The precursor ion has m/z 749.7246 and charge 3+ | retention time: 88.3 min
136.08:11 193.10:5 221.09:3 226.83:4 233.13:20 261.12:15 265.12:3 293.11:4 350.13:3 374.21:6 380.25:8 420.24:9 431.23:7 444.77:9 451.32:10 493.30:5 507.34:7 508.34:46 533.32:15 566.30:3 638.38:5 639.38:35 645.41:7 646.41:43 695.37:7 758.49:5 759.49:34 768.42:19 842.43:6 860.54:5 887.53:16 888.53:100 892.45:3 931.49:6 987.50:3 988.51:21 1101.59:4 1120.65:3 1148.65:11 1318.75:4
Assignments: 892.45 y8, 695.37 b3 +[+304.2071]-FQD, 842.43 b4 +F
Call: [+304.2071]-FQDFILTAN[+0.9840]GPDSTFIR, 40%

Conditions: Protease: trypsin. Acquisition instrument: Orbitrap Fusion Lumos.